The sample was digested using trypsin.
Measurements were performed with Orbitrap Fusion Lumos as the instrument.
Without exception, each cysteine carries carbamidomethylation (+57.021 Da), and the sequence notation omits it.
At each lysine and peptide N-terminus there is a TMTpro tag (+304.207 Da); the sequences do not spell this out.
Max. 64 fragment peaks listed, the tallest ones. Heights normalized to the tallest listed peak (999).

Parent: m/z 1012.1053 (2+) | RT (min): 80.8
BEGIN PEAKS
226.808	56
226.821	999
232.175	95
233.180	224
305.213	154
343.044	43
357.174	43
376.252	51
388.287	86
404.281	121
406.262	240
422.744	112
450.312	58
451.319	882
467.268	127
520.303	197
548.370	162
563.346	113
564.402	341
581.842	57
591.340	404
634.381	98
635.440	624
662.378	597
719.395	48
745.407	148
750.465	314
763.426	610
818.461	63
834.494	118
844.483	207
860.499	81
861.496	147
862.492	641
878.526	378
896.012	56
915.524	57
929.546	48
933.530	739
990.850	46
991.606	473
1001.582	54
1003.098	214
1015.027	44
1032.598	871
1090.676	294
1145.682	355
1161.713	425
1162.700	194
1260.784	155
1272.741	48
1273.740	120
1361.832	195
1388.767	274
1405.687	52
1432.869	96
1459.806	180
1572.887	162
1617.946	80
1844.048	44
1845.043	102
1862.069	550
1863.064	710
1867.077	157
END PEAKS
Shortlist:
- TNAATVAVIQDALK | 0.99
Modified residues: only the fixed ones; Formula: C77[13C]14H157N19[15N]4O27; Error: -0.5 ppm; Explained intensity: 71%; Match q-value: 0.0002; Neutral mass: 2022.196 Da
Labelled peaks:
  451.319 y1
  1032.598 b8
  933.530 b7
  862.492 b6
  635.440 y3
  763.426 b5
  662.378 b4
  991.606 y6
  1161.713 y8
  591.340 b3
  878.526 y5
  1145.682 b9
  564.402 y2
  750.465 y4
  1090.676 y7
  1388.767 b11
  406.262 b1
  1003.098 precursor-H2O 2+
  844.483 b6-H2O
  520.303 b2
  1361.832 y10
  1459.806 b12
  1572.887 b13
  1260.784 y9
  305.213 tag ion
  745.407 b5-H2O
  861.496 y5-NH3
  1273.740 b10
  834.494 a6
  563.346 a3
  634.381 a4
  1432.869 y11
  1617.946 y13
  915.524 b7-H2O
  357.174 IQD internal